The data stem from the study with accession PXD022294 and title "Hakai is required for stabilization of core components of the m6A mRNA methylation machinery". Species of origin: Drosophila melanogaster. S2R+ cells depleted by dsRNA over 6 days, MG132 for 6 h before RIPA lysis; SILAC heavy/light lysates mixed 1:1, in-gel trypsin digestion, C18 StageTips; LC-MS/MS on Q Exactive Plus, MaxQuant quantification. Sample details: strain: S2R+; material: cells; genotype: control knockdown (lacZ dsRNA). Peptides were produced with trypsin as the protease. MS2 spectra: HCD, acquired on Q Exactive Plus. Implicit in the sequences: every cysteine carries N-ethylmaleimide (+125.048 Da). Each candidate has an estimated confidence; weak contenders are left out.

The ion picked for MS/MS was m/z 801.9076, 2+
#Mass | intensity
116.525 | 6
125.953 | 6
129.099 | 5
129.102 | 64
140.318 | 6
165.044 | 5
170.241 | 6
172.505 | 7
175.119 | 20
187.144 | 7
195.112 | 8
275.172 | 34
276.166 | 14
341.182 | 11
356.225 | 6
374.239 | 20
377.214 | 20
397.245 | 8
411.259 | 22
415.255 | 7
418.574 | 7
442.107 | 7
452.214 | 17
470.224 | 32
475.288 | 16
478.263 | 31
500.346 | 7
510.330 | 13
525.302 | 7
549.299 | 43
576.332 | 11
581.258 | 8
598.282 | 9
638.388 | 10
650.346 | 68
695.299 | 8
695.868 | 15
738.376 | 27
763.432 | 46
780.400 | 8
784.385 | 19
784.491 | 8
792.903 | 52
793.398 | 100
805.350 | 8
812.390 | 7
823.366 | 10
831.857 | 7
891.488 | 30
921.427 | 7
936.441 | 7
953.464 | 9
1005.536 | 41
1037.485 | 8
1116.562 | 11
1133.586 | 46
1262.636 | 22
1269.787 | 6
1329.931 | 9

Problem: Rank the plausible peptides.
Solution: [Gln->pyro-Glu]-QTKEQNQLTATTTR
Probability correct: 0.99

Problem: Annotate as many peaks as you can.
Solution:
175.12 y1
276.17 y2
341.18 b3
377.21 y3
452.21 b4-H2O
470.22 b4
478.26 y4
549.30 y5
581.26 b5-NH3
598.28 b5
650.35 y6
695.30 b6-NH3
695.87 y12 2+
763.43 y7
792.90 precursor-H2O 2+
793.40 precursor-NH3 2+
891.49 y8
936.44 b8-NH3
953.46 b8
1005.54 y9
1037.49 b9-NH3
1116.56 y10-NH3
1133.59 y10
1262.64 y11

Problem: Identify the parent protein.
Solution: Pre-mRNA-processing-splicing factor 8 (Prp8, A1Z8U0), residues 2092 to 2105.

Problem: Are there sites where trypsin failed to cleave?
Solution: Count: 1. Location: after K3.

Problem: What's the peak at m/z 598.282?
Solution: mz=598.282; ion=b5; description=the first 5 residues (QTKEQ), charge 1+